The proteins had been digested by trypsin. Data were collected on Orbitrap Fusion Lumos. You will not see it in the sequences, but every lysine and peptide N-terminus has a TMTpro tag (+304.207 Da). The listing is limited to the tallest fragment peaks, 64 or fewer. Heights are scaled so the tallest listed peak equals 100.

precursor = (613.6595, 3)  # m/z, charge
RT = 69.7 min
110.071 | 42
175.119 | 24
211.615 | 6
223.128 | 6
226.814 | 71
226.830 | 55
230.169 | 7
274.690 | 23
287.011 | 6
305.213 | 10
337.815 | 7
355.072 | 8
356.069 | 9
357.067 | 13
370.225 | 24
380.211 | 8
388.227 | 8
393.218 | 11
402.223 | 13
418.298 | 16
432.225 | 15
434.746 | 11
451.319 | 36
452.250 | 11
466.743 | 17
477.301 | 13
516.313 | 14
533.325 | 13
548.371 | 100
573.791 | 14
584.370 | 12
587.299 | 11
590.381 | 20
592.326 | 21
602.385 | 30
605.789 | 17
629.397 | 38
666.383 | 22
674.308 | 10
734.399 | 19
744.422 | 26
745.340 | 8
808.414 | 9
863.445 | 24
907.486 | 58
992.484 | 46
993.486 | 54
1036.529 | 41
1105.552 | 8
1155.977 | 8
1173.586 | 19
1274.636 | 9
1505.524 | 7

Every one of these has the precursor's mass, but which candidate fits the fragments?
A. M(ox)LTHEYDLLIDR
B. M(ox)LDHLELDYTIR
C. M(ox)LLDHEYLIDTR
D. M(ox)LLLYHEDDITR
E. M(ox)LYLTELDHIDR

Best fit: A

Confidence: 99%
Marked peaks: 110.07: imm. H; 175.12: y(1)+; 305.21: tag ion; 393.22: b(4)-H2O++; 402.22: b(4)++; 452.25: b(1)+; 466.74: b(5)++; 516.31: y(4)+; 587.30: y(9)++; 592.33: parent-CH4SO+++; 602.39: b(3)-CH4SO+; 605.79: b(7)++; 629.40: y(5)+; 666.38: b(3)+; 744.42: y(6)+; 907.49: y(7)+; 1036.53: y(8)+; 1173.59: y(9)+; 1274.64: y(10)+